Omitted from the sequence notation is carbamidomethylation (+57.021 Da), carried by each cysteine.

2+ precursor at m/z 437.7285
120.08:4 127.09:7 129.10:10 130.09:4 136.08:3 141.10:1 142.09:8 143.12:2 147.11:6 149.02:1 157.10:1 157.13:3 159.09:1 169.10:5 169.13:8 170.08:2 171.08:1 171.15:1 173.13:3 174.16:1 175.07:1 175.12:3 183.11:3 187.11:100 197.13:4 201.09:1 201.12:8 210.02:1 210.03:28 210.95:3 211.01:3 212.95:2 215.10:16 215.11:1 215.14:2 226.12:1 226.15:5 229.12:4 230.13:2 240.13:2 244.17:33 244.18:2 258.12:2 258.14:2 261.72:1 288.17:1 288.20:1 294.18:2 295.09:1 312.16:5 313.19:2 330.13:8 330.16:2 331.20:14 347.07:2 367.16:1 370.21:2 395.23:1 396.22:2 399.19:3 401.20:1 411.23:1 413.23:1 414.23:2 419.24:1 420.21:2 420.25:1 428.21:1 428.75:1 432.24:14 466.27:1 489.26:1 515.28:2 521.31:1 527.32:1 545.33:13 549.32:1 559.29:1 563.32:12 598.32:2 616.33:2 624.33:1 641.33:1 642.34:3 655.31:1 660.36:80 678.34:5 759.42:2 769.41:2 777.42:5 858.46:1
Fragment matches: 147.11 is y_1 +K | 244.17 is y_2 +P | 331.20 is y_3 +S | 432.24 is y_4 +T | 545.33 is y_5 +I | 660.36 is y_6 +D | 759.42 is y_7 +V | 215.10 is b_2 +DV | 330.13 is b_3 +D | 129.10 is y_1-H2O | 130.09 is y_1-NH3 | 226.15 is y_2-H2O | 313.19 is y_3-H2O | 414.23 is y_4-H2O | 527.32 is y_5-H2O | 642.34 is y_6-H2O | 187.11 is a_2 | 197.13 is internal-IT-H2O | 201.12 is internal-DI-CO | 215.14 is internal-IT | 229.12 is internal-DI | 312.16 is internal-DIT-H2O | 330.16 is internal-DIT
Peptide call: DVDITSPK (secure)
Modifications: none
Elemental formula: C37H63N9O15
Calculated monoisotopic mass: 873.4444 Da
Intensity explained: 66%
Bond coverage: 7 of 7
Species: Candida albicans
Neutral mass: 873.442 Da
Termini: one end was not made by the enzyme
Order taken from the database: none

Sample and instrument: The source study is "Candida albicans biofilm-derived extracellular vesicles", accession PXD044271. The sample derives from Candida albicans. The protease used was trypsin. MS used: Q Exactive HF.